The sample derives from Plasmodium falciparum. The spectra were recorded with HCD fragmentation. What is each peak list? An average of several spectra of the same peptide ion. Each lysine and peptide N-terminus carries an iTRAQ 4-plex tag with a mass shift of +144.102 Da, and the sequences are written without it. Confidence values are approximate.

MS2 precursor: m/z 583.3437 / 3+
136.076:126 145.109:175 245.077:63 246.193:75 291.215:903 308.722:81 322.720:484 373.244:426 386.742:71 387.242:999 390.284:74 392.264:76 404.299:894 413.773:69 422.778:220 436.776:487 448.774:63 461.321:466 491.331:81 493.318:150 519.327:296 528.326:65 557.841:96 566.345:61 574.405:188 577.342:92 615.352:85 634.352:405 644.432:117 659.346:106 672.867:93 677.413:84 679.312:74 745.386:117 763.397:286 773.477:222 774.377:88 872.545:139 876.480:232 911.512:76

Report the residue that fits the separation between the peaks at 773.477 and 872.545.
gap=99.068; residue=valine (V); residue mass=99.068

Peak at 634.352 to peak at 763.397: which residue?
The distance between the peaks is 129.045, which fits the residue mass of glutamate (E), 129.043.

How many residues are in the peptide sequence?
Residue count: 11.

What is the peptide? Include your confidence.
{"KLNEVLEDDLK": 0.99}

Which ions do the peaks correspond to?
387.242 b4 2+ | 291.215 y1 | 404.299 y2 | 436.776 b5 2+ | 322.720 b3 2+ | 634.352 y4 | 519.327 y3 | 763.397 y5 | 876.480 y6 | 773.477 b4 | 145.109 whole tag | 493.318 b6 2+ | 872.545 b5 | 745.386 y5-H2O | 644.432 b3 | 557.841 b7 2+ | 672.867 b9 2+ | 577.342 precursor-H2O 3+ | 615.352 b8 2+ | 245.077 ED internal

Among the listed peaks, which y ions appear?
y1, y2, y3, y4, y5 and y6.

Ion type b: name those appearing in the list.
b3, b4, b5, b6, b7, b8 and b9.